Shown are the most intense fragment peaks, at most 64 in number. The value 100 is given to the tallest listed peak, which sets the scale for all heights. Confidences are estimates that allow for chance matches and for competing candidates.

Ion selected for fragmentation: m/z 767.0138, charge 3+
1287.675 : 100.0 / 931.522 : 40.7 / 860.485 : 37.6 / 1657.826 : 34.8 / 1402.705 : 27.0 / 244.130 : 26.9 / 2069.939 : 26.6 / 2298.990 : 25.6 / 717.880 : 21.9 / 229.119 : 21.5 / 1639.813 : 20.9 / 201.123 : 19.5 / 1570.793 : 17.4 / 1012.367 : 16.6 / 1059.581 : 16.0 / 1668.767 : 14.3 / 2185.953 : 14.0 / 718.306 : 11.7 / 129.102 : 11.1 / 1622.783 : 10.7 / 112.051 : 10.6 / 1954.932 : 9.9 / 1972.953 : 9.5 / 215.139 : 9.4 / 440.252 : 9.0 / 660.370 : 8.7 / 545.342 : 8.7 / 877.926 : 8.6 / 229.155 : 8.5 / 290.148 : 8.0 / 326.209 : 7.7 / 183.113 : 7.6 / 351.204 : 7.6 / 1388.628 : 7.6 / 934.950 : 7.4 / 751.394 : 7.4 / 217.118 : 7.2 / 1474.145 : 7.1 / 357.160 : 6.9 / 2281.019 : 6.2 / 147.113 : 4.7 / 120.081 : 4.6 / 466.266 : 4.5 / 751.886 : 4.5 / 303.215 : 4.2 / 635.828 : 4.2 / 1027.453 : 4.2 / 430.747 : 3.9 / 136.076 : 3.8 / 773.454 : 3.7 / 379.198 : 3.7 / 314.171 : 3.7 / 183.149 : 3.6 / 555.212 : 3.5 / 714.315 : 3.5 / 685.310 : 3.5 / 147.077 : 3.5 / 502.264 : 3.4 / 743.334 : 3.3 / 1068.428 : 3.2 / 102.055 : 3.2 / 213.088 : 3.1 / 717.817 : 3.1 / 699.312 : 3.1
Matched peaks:
1287.675  y11
931.522  y8
860.485  y7
1657.826  y15-H3PO4
1402.705  y12
229.119  b2
201.123  a2
1570.793  y14-H3PO4
1012.367  b9
1059.581  y9
1668.767  y14
2185.953  y19
129.102  y1-H2O
1972.953  y18-H3PO4
660.370  y5
545.342  y4
751.394  y13 2+
357.160  internal-PMQ
147.113  y1
466.266  y8 2+
303.215  y2
635.828  y11-NH3 2+
1027.453  y18-NH3 2+
430.747  y7 2+
773.454  y6
102.055  immonium E
213.088  internal-DP
Proposed peptide: IDSNNSS(+79.97)VDPMQASLDEIRK
Chance of being right: 60%
Competing matches: IDSNNS(+79.97)SVDPMQASLDEIRK - 25%; IDS(+79.97)NNSSVDPMQASLDEIRK - 15%
The peaks do not settle the modification site.
Taxon: Exaiptasia diaphana

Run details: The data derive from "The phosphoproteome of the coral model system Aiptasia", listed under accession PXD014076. Sample species: Exaiptasia diaphana. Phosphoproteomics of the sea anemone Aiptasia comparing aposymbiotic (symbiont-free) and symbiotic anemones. Conditions of this sample: material: whole anemones; extract: TiO2 phosphopeptide enrichment after high pH fractionation. Proteolytic enzyme: trypsin. Where isotope peaks gave a fragment's charge, it was converted to its singly charged m/z.